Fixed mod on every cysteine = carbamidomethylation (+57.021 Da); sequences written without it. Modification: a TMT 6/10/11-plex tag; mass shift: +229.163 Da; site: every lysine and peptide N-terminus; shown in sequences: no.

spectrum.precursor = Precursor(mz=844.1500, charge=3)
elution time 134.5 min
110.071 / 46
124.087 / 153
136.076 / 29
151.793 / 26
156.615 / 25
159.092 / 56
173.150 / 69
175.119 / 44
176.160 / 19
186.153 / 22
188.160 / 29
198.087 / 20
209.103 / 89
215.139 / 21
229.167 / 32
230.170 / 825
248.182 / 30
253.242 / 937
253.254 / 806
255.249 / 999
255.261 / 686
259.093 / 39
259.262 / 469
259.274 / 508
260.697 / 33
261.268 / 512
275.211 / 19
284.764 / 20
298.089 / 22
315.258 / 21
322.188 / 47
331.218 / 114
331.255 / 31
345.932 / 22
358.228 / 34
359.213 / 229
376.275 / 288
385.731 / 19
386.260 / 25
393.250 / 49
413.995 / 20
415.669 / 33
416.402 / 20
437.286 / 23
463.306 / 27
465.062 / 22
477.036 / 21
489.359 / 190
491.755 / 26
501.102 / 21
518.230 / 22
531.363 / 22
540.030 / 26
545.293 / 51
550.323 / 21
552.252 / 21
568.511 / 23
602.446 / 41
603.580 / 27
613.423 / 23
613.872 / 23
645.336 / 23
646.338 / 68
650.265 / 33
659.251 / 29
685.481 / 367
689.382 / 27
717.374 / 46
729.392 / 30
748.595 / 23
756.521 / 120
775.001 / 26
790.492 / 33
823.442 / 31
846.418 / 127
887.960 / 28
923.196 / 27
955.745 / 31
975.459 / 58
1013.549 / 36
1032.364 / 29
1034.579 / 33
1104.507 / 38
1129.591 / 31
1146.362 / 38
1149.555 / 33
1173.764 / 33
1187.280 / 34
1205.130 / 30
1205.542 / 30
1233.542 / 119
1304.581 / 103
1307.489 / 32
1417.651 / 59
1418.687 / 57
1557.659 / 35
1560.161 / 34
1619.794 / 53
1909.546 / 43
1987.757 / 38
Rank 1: EWTAEEEEALKAPVIK (confidence 99%)
PTMs: only the fixed ones; Elemental formula: C107[13C]12H191N22[15N]3O34; Mass error: -0.7 ppm; Intensity explained: 29%; Cleavages seen: 14 of 15; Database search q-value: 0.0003; Species: Mytilus galloprovincialis; Residues whose order the peaks leave open: P13-V14
What each peak is: 159.092 Imm-W, 230.170 tag ion, 331.218 a1+, 359.213 b1+, 376.275 y1+, 489.359 y2+, 545.293 b2+, 613.423 int. ALKA, 646.338 b3+, 685.481 y4+, 689.382 a4+, 717.374 b4+, 756.521 y5+, 846.418 b5+, 887.960 b11++, 975.459 b6+, 1104.507 b7+, 1205.542 a8+, 1233.542 b8+, 1304.581 b9+, 1417.651 b10+

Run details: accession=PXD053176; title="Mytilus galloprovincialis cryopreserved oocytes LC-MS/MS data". The sample material stems from Mytilus galloprovincialis. Conditions of this sample: material: oocytes; multiplexed conditions: seawater control, DMSO 1.5 M, ethylene glycol 1.5 M, each cryoprotectant with flash freezing or monitored slow freezing; fraction: 4. Digestion protease: trypsin. Source instrument: LTQ Orbitrap Elite.